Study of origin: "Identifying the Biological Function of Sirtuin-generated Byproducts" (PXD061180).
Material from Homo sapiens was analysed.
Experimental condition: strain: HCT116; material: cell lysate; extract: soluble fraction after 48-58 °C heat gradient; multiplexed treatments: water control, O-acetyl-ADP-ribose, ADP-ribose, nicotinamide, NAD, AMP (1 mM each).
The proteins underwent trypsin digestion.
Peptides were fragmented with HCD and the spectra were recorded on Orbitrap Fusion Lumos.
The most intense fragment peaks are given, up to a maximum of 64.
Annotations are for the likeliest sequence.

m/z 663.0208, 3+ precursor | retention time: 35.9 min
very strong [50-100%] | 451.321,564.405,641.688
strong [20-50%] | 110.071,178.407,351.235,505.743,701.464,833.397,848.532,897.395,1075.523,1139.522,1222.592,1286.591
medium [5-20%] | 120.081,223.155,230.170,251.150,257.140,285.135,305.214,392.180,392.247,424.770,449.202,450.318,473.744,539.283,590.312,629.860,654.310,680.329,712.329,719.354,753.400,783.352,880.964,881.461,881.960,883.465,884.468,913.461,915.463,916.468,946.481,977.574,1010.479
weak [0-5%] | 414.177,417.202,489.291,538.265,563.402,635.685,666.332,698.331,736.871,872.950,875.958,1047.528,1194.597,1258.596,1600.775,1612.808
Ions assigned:
110.071  imm(H)
120.081  imm(F)
223.155  internal HI-CO
251.150  internal HI
257.140  internal FH-CO
285.135  internal FH
305.214  tag ion
351.235  y3^2
392.247  b1
414.177  internal EFH
424.770  y4^2
451.321  y1
489.291  y5^2
539.283  b2
564.405  y2
590.312  b3-CH4SO
641.688  prec-CH4SO^3
654.310  b3
701.464  y3
712.329  b9^2
719.354  b4-CH4SO
783.352  b4
833.397  b5-CH4SO
848.532  y4
897.395  b5
946.481  b6-CH4SO
977.574  y5
1010.479  b6
1075.523  b7-CH4SO
1139.522  b7
1222.592  b8-CH4SO
1258.596  a8
1286.591  b8
Candidate: [TMTpro]-SM[Oxidation]DENLEFHIK[TMTpro], secure, 99%
Mods: a TMTpro tag on the N-terminus, oxidation on M2 and a TMTpro tag on K11
Molecular formula: C75[13C]14H141N17[15N]4O27S
Theoretical neutral mass: 1986.0378 Da
Precursor mass error: +1.4 ppm
Explained intensity: 76%
Bonds covered: 10 of 10
Peptide ends: one end was not made by the enzyme
Order not fixed by the main ion series: none